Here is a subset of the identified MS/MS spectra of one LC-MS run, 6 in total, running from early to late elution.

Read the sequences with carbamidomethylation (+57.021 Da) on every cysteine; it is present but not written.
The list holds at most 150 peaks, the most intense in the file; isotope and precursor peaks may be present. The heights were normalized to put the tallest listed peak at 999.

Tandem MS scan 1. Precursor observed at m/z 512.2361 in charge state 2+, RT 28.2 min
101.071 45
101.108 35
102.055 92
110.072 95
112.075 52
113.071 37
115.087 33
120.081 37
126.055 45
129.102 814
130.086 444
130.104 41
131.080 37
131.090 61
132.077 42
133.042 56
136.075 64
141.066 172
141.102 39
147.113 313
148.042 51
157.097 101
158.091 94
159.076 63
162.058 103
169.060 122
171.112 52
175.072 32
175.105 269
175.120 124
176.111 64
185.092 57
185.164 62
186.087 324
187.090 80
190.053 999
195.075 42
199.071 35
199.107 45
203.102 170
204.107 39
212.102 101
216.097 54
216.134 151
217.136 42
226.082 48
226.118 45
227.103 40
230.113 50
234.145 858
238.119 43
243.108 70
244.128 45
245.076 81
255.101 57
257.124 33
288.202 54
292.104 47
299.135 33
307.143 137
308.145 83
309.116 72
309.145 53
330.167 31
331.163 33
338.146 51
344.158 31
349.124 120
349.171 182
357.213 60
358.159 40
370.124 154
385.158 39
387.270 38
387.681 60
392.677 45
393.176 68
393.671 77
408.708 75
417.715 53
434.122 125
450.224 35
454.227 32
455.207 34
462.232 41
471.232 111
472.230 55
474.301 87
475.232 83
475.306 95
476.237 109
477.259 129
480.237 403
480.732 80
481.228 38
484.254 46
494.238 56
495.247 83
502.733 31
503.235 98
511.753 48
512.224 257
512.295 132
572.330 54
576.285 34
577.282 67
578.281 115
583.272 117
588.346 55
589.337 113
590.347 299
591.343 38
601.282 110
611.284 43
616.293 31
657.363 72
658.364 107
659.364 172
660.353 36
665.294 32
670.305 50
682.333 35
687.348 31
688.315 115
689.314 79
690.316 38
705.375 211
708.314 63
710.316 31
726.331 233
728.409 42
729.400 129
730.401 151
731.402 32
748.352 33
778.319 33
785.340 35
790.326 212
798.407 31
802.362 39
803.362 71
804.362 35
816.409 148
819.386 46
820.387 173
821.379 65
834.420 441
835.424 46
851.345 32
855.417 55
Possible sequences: {"[Acetyl]-M[Oxidation]EDIKDSK": "firm"}
Calculated monoisotopic mass: 1022.4590 Da; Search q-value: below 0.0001
Explained peaks: y1+ +K 147.113, y2+ +S 234.145, y3+ +D 349.171, y5+ +IK 590.347, y6+ +D 705.375, y7+ +E 834.420, y7++ 417.715, b1+ +[Acetyl]-M[Oxidation] 190.053, b3+ +ED 434.122, b6+ +IKD 790.326, y1-H2O+ 129.102, y1-NH3+ 130.086, y2-H2O+ 216.134, y3-H2O+ 331.163, y7-H2O+ 816.409, y7-H2O++ 408.708, b3-CH4SO+ 370.124, b6-CH4SO+ 726.331, a1+ 162.058, precursor-CH4SO++ 480.237, precursor-H2O++ 503.235, internal DIK 357.213, internal EDI 358.159, Imm-K 101.108, Imm-E 102.055, y1-H2O+ M+1 130.104, y1-NH3+ M+1 131.090, y2-H2O+ M+1 217.136, y7+ M+1 835.424

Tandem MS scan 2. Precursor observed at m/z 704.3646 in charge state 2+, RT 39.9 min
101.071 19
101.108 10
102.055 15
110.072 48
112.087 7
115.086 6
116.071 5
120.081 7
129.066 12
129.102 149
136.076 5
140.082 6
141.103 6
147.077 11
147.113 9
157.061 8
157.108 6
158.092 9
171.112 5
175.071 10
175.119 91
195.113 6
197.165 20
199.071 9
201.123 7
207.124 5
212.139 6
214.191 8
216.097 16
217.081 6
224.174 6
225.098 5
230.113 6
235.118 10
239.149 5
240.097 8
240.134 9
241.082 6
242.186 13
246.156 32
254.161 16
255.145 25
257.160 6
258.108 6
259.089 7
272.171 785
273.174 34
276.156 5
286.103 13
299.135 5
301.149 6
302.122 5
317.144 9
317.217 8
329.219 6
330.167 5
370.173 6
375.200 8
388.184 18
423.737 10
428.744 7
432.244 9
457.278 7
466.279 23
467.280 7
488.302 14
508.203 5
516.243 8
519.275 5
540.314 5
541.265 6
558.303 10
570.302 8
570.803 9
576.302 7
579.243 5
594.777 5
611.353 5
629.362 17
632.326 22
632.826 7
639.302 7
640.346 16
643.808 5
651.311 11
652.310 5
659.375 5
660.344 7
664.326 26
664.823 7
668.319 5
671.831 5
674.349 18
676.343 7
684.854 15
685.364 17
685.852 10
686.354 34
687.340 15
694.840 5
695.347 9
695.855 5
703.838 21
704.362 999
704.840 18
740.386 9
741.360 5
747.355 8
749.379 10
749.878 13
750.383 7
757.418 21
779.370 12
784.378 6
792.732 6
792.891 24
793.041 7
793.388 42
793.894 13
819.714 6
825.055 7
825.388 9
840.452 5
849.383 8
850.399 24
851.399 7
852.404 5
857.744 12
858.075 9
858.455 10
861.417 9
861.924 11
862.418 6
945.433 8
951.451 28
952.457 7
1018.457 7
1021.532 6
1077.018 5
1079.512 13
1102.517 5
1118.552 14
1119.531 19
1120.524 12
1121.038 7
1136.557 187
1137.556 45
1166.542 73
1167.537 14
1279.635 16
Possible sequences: {"KISQTAQTYDPR": "firm"}
Calculated monoisotopic mass: 1406.7154 Da; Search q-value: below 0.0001
Explained peaks: y1+ +R 175.119, y2+ +P 272.171, y5+ +TYD 651.311, y6+ +Q 779.370, y7+ +A 850.399, y8+ +T 951.451, y9+ +Q 1079.512, y10+ +S 1166.542, y11+ +I 1279.635, b2+ +KI 242.186, b3+ +S 329.219, b4+ +Q 457.278, b6+ +TA 629.362, b7+ +Q 757.418, b9+ +TY 1021.532, b10+ +D 1136.557, y1-H2O+ 157.108, y1-NH3+ 158.092, y2-H2O+ 254.161, y2-NH3+ 255.145, y3-NH3+ 370.173, b2-H2O+ 224.174, b5-H2O+ 540.314, b6-H2O+ 611.353, b7-NH3+ 740.386, b8-H2O+ 840.452, b10-H2O+ 1118.552, b10-NH3+ 1119.531, a1+ 101.108, a2+ 214.191, precursor++ 704.362, internal IS 201.123, internal SQ 216.097, internal QT 230.113, internal SQT-H2O 299.135, internal QTA 301.149, internal SQT 317.144, internal SQTA 388.184, internal QTYD 508.203, Imm-Q 101.071, Imm-R-NH3 112.087, Imm-Y 136.076, y2+ M+1 273.174, y5+ M+1 652.310, y7+ M+1 851.399, y7+ M+2 852.404, y8+ M+1 952.457, b10+ M+1 1137.556, y10+ M+1 1167.537

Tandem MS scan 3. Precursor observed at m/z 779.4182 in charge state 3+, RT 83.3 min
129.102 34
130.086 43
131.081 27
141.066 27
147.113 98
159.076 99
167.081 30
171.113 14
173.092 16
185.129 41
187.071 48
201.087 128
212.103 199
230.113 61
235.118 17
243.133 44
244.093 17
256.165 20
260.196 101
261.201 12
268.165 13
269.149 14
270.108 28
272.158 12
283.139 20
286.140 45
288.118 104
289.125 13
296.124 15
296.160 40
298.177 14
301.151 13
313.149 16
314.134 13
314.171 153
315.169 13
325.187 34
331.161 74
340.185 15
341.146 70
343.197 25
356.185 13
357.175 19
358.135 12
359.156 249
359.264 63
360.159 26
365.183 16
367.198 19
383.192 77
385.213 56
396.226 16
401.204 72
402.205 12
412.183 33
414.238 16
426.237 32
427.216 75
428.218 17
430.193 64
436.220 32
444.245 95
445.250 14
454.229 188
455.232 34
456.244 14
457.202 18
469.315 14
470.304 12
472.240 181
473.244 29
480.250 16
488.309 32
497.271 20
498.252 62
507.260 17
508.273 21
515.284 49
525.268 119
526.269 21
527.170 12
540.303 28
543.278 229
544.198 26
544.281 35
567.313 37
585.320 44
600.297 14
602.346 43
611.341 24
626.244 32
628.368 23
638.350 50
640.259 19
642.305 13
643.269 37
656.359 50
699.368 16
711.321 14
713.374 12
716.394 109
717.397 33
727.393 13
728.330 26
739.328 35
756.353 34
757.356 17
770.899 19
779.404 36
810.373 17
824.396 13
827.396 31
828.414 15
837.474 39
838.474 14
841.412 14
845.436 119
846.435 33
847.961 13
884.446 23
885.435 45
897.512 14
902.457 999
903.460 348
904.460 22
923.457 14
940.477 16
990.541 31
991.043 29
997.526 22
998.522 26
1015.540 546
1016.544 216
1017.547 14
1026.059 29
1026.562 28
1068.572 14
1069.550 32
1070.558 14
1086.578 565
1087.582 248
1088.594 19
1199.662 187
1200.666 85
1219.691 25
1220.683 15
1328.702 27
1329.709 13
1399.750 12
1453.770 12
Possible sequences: {"DAVAGEVVAAPHPWVPPSSPPKK": "good"}
Calculated monoisotopic mass: 2335.2325 Da; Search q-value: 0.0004
Explained peaks: y1+ +K 147.113, y4+ +PPK 469.315, y8+ 837.474, y11+ +PWV 1219.691, y13++ +PH 727.393, y17++ 897.512, y19++ +GE 990.541, y20++ +A 1026.059, y21+++ +V 717.397, b2+ +DA 187.071, b3+ +V 286.140, b4+ +A 357.175, b7+ +GEV 642.305, y1-H2O+ 129.102, y1-NH3+ 130.086, b22-H2O++ 1086.578, a2+ 159.076, y8+ M+1 838.474, y19++ M+1 991.043, y20++ M+1 1026.562
Apparently also in the isolation window: ASAELALGENNEVLK/2 at m/z 779.41, with b3+ 230.113, y2+ 260.196, b4+ 359.156, y3+ 359.264, b5+ 472.240, y4+ 488.309, b6+ 543.278, b7+ 656.359, y6+ 716.394, y7+ 845.436, y8+ 902.457, y9+ 1015.540, y11+ 1199.662, y12+ 1328.702, y13+ 1399.750

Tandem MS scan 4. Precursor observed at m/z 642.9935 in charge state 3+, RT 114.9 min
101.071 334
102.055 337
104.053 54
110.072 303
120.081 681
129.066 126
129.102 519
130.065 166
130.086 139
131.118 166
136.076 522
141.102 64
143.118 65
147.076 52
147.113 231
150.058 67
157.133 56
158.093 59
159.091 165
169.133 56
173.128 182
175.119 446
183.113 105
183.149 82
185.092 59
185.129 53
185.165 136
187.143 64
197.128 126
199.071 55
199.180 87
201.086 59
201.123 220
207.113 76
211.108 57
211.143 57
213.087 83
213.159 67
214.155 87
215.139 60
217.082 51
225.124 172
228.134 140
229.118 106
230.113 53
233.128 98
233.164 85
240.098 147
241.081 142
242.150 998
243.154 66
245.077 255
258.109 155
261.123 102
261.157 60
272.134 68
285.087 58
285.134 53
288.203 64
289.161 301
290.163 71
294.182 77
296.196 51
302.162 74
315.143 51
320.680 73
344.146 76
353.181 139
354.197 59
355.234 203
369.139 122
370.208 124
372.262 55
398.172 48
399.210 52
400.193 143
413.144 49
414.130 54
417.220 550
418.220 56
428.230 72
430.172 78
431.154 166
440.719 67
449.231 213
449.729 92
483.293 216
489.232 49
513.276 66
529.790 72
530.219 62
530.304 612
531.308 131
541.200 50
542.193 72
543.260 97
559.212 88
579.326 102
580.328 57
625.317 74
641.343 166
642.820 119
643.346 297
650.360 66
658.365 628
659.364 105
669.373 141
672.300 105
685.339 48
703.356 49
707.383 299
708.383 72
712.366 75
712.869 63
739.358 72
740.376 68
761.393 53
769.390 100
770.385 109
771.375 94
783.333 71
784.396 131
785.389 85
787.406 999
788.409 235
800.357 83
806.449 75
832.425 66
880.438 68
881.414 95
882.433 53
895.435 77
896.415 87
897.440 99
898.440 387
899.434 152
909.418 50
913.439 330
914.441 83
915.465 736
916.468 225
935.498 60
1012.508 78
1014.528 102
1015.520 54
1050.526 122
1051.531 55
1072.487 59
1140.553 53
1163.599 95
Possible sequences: {"IQIQWDEVQEQLQNR": "firm"}
Calculated monoisotopic mass: 1925.9595 Da; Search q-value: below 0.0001
Explained peaks: y1+ +R 175.119, y2+ +N 289.161, y3+ +Q 417.220, y4+ +L 530.304, y5+ +Q 658.365, y6+ +E 787.406, y7+ +Q 915.465, y8+ +V 1014.528, b2+ +IQ 242.150, b3+ +I 355.234, b4+ +Q 483.293, b5+ +W 669.373, b6+ +D 784.396, b7+ +E 913.439, b8+ +V 1012.508, y1-NH3+ 158.093, y2-NH3+ 272.134, y3-H2O+ 399.210, y3-NH3+ 400.193, y4-NH3+ 513.276, y5-NH3+ 641.343, y6-H2O+ 769.390, y6-NH3+ 770.385, y7-NH3+ 898.440, y7-H2O++ 449.231, b2-NH3+ 225.124, b7-H2O+ 895.435, b7-NH3+ 896.415, a2+ 214.155, internal EV-CO 201.123, internal EV-H2O 211.108, internal DE-CO 217.082, internal VQ 228.134, internal EV 229.118, internal QE-CO 230.113, internal QE-H2O 240.098, internal DE 245.077, internal QE 258.109, internal QW 315.143, internal DEV 344.146, internal QIQ 370.208, internal WDE-H2O 413.144, internal IQW 428.230, internal QWD 430.172, internal WDE 431.154, internal IQWD 543.260, internal QWDE 559.212, Imm-Q 101.071, Imm-E 102.055, Imm-W 159.091, b2+ M+1 243.154, y2+ M+1 290.163, y3+ M+1 418.220, y7-H2O++ M+1 449.729, y4+ M+1 531.308, y5+ M+1 659.364, y6+ M+1 788.409, b7+ M+1 914.441, y7+ M+1 916.468

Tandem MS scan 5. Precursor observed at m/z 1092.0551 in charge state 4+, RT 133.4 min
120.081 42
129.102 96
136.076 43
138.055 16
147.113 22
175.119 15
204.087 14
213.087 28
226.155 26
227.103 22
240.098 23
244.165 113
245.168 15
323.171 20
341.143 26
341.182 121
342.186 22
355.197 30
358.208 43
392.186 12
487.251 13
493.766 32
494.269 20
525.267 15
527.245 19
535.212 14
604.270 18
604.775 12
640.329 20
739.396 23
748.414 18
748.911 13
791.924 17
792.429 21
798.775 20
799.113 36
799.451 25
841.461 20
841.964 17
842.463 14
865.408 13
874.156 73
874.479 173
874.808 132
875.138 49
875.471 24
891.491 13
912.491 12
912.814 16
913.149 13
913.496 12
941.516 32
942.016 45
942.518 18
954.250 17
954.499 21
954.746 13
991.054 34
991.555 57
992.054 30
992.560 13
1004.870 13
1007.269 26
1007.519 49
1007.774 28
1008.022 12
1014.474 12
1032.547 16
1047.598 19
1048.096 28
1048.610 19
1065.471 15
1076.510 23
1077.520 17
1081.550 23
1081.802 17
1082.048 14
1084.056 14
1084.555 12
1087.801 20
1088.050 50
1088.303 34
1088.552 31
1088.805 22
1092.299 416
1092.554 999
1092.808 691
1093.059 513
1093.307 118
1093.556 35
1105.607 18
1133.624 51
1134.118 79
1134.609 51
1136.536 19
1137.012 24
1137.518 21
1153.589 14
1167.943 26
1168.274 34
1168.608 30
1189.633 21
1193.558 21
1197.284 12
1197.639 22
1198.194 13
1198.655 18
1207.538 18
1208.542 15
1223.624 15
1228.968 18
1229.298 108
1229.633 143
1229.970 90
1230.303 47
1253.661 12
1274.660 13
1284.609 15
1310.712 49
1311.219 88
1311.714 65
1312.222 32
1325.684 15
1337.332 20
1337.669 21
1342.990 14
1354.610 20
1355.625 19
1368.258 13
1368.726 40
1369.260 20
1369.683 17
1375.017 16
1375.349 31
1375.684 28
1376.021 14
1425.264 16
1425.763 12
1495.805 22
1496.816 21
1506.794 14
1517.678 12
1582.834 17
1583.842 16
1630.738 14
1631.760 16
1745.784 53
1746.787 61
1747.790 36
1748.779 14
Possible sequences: {"[Gln->pyro-Glu]-QQTPDKPSPNMFYIDPEKGDIVTVVSPALLDRETLENPK": "firm"}
Calculated monoisotopic mass: 4364.1886 Da; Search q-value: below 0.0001
Explained peaks: y1+ +K 147.113, y2+ +P 244.165, y3+ +N 358.208, y4+ +E 487.251, y8++ 493.766, y13+ 1495.805, y13++ 748.414, y14+ +S 1582.834, y14++ 791.924, y15++ +V 841.461, y17++ +TV 941.516, y18++ +V 991.054, y19++ +I 1047.598, y21++ +GD 1133.624, y22+++ +K 798.775, y24++ +PE 1310.712, y24+++ 874.156, y25+++ +D 912.491, y33+++ 1228.968, b2+ +[Gln->pyro-Glu]-QQ 240.098, b3+ +T 341.143, b8+ 865.408, b10+ +PN 1076.510, b11+ +M 1207.538, b11++ 604.270, b12+ +F 1354.610, b13+ +Y 1517.678, b14+ +I 1630.738, b15+ +D 1745.784, b20++ 1136.536, y1-H2O+ 129.102, y2-H2O+ 226.155, y3-NH3+ 341.182, y13-H2O++ 739.396, y23-NH3++ 1253.661, b5-H2O+ 535.212, b23-NH3++ 1284.609, precursor-NH3++++ 1087.801, internal PD 213.087, internal PE 227.103, internal PEK 355.197, internal PDKPS 525.267, internal PEKGD 527.245, internal PEKGDI 640.329, Imm-F 120.081, Imm-Y 136.076, y2+ M+1 245.168, y3-NH3+ M+1 342.186, y8++ M+1 494.269, b11++ M+1 604.775, y13++ M+1 748.911, y14++ M+1 792.429, y22+++ M+1 799.113, y22+++ M+2 799.451, y15++ M+1 841.964, y15++ M+2 842.463, y17++ M+1 942.016, y17++ M+2 942.518, y18++ M+1 991.555, y18++ M+2 992.054, y18++ M+3 992.560, y19++ M+1 1048.096, b10+ M+1 1077.520, precursor-NH3++++ M+1 1088.050, precursor-NH3++++ M+2 1088.303, precursor-NH3++++ M+3 1088.552, y21++ M+1 1134.118, b11+ M+1 1208.542, y24++ M+1 1311.219, y24++ M+2 1311.714, y24++ M+3 1312.222, b12+ M+1 1355.625, y13+ M+1 1496.816, y14+ M+1 1583.842, b15+ M+1 1746.787, b15+ M+2 1747.790, b15+ M+3 1748.779

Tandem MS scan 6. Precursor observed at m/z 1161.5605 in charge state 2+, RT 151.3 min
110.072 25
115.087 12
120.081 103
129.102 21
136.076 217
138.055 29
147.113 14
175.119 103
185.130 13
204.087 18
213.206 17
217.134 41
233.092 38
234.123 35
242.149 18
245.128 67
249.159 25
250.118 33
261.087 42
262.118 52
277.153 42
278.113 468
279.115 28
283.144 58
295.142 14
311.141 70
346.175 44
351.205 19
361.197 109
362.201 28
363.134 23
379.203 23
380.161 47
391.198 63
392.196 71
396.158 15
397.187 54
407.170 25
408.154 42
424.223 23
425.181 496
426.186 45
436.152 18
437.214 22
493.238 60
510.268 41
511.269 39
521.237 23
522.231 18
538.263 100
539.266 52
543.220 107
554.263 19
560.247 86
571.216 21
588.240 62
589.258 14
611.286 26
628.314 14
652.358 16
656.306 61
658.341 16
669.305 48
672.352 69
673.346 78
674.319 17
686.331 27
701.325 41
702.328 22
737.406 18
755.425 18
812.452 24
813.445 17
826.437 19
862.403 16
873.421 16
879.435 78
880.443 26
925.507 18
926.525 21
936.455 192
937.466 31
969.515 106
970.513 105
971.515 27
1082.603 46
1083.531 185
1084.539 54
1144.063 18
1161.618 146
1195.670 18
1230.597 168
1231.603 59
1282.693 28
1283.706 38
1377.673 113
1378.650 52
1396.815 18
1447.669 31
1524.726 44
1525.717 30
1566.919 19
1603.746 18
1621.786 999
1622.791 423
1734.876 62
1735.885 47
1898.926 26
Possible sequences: {"YNFYLPFFFFGPIMTFDR": "firm"}
Calculated monoisotopic mass: 2321.1020 Da; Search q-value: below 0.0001
Explained peaks: y1+ +R 175.119, y3+ +FD 437.214, y4+ +T 538.263, y5+ +M 669.305, y7+ +PI 879.435, y8+ +G 936.455, y9+ +F 1083.531, y10+ +F 1230.597, y11+ +F 1377.673, y12+ +F 1524.726, y13+ +P 1621.786, y14+ +L 1734.876, b2+ +YN 278.113, b3+ +F 425.181, b4+ +Y 588.240, b5+ +L 701.325, y4-NH3+ 521.237, y7-NH3+ 862.403, y13-H2O+ 1603.746, b2-NH3+ 261.087, b3-H2O+ 407.170, b3-NH3+ 408.154, b4-NH3+ 571.216, a2+ 250.118, a3+ 397.187, a4+ 560.247, internal PF-CO 217.134, internal NF-CO 234.123, internal PF 245.128, internal YL-CO 249.159, internal NF 262.118, internal YL 277.153, internal FY-CO 283.144, internal FF 295.142, internal FY 311.141, internal MTF 380.161, internal PFF 392.196, internal FYL 424.223, internal PFFF 539.266, internal PFFFF 686.331, Imm-F 120.081, Imm-Y 136.076, b2+ M+1 279.115, b3+ M+1 426.186, b5+ M+1 702.328, y7+ M+1 880.443, y8+ M+1 937.466, y9+ M+1 1084.539, y10+ M+1 1231.603, y12+ M+1 1525.717, y13+ M+1 1622.791, y14+ M+1 1735.885

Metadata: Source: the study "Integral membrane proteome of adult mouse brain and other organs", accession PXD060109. The sample derives from Mus musculus. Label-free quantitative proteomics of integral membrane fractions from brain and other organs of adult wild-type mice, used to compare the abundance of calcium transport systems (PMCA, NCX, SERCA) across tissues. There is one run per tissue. Sample details: genotype: wild type; material: skeletal muscle; extract: integral membrane fraction (carbonate-extracted); time: adult. Digestion: trypsin.